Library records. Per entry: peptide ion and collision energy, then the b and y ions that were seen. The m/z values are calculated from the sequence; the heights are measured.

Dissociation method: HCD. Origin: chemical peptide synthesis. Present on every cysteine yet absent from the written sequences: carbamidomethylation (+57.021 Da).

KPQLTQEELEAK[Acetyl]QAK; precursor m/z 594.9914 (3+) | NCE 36
1267.653 200 b11, 1196.616 200 b10, 1087.563 900 y9, 1067.573 1000 b9, 958.520 1000 y8, 954.489 7402 b8
829.478 6000 y7, 825.446 6000 b7, 716.394 9999 y6, 696.404 3701 b6, 587.351 7900 y5, 568.345 2900 b5
516.314 4399 y4, 477.748 600 b8++, 467.298 2300 b4, 415.243 200 y7++, 413.227 300 b7++, 354.214 1400 b3
346.208 2800 y3, 294.179 300 y5++, 226.155 1600 b2, 218.150 1500 y2, 147.113 1200 y1

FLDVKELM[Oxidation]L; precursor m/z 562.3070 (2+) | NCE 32
992.512 500 b8, 976.538 1700 y8, 863.454 9999 y7, 845.477 2300 b7, 748.427 2400 y6, 649.359 3300 y5
603.350 100 b5, 521.264 200 y4, 475.255 400 b4, 423.242 300 b7++, 392.221 900 y3, 376.187 3401 b3
325.183 200 y5++, 279.137 1800 y2, 261.160 4199 b2, 132.102 1000 y1

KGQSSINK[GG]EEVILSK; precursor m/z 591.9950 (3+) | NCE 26
1059.604 1000 y8, 823.441 2900 y14++, 817.467 9999 y7, 814.436 1300 b14++, 770.920 1999 b13++, 715.373 4799 b7
714.378 3701 b12++, 688.424 9398 y6, 657.836 3401 b11++, 608.302 2400 b10++, 601.330 5000 b6, 587.327 4499 y9++
559.381 3798 y5, 543.781 2400 b9++, 530.306 3798 y8++, 488.246 1899 b5, 479.259 6201 b8++, 460.313 3601 y4
347.229 4199 y3, 234.145 5000 y2, 147.113 1500 y1